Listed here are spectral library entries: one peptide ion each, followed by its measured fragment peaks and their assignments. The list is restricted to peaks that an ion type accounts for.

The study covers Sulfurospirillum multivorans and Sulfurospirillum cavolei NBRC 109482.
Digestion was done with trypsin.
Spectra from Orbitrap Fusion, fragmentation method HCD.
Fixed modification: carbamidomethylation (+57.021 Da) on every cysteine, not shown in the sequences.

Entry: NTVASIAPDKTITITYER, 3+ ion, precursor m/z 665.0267
136.0759 7 immonium Y
171.1130 7 int. VA
173.1287 19 int. TV-28
175.1192 21 y1
188.1033 58 a2
198.0876 39 b2-18
201.1237 19 int. TV
213.0872 8 int. PD
216.0982 77 b2
240.1347 9 int. VAS-18
254.1503 26 int. TVA-18
258.1451 9 int. VAS
272.1608 27 int. TVA
287.1717 8 a3
297.1561 44 b3-18
298.1402 7 b3-17
315.1667 31 b3
341.1824 35 y5^2
343.1981 16 int. ASIA
386.2041 11 b4
412.2193 9 int. APDK
442.2307 10 int. PDKT
455.2257 7 b5-18
467.2258 14 y3
555.3152 7 int. PDKTI
562.8207 12 y9^2
568.2740 46 y4
659.8555 9 y11-18^2
668.8609 71 y11^2
681.3585 30 y5
695.3741 8 y12-18^2
704.3796 62 y12^2
760.9221 10 y13^2
782.4065 93 y6
804.4379 46 y14^2
830.9511 9 y15-18^2
839.9564 100 y15^2
889.4910 53 y16^2
895.4910 34 y7
996.5384 46 y8
1098.5814 8 b11
1124.6340 13 y9
1239.6617 9 y10
1336.7141 56 y11
1407.7518 10 y12
Certainty: secure

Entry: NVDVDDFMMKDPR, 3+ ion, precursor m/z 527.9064
175.1191 8 y1
186.1239 36 a2
187.1078 8 int. VD-28
197.0922 1 b2-17
214.1187 7 b2
215.1027 4 int. VD
254.1613 2 y2-18
255.1453 3 y2-17
260.1428 1 int. MK
272.1717 100 y2
329.1457 2 b3
330.1298 2 int. DVD
375.1699 2 int. MKD
378.1296 2 int. DDF
445.1570 3 int. DVDD
506.2110 3 int. MMKD
509.1707 1 int. DDFM
646.3354 3 y5
684.8010 1 y11^2
777.3762 3 y6
924.4453 1 y7
1154.4989 2 y9
Certainty: secure

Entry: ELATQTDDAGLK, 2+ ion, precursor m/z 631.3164
129.1027 7 y1-18
130.0867 4 y1-17
145.0976 12 int. AT-28
147.1133 12 y1
155.0820 9 int. AT-18
173.0926 14 int. AT
212.1037 4 int. TQ-18
215.1396 100 a2
225.1240 16 b2-18
230.1142 14 int. TQ
243.1346 44 b2
260.1976 5 y2
296.1613 15 b3-18
314.1720 10 b3
317.2192 14 y3
388.2567 29 y4
397.2095 15 b4-18
402.1996 8 int. ATQT
415.2078 10 y8-18^2
424.2127 3 y8^2
460.1692 4 int. QTDD
465.7319 10 y9-18^2
466.2249 4 y9-17^2
474.7371 5 y9^2
501.2507 15 y10-18^2
503.2845 15 y5
618.3123 20 y6
719.3604 68 y7
829.4094 9 y8-18
830.3927 22 y8-17
847.4195 28 y8
930.4575 4 y9-18
948.4675 41 y9
1001.4944 6 y10-18
1019.5045 43 y10
Certainty: secure

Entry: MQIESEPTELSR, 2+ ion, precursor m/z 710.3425
104.0529 10 immonium M
175.1190 5 y1
199.0714 2 int. ES-18
214.1550 4 int. QI-28
215.1390 4 int. IE-28
217.0819 2 int. ES
225.1234 2 int. IE-18
232.1114 5 a2
242.1500 3 int. QI
243.0798 18 b2-17
243.1339 6 int. IE
260.1063 100 b2
262.1508 5 y2
330.1659 2 int. IES
351.6926 2 y6^2
353.1822 1 int. QIE-18
356.1638 2 b3-17
371.1927 2 int. QIE
373.1904 17 b3
375.2350 6 y3
485.2069 2 b4-17
502.2334 4 b4
504.2781 2 y4
571.2553 2 b5-18
589.2661 1 b5
605.3264 2 y5
635.8181 8 y11-18^2
684.3685 2 y6-18
685.3507 2 y6-17
702.3789 69 y6
813.4111 2 y7-18
831.4230 14 y7
900.4434 2 y8-18
918.4536 56 y8
1029.4863 8 y9-18
1047.4960 63 y9
1142.5710 3 y10-18
1160.5797 80 y10
1271.6128 6 y11-17
1288.6404 2 y11
Certainty: secure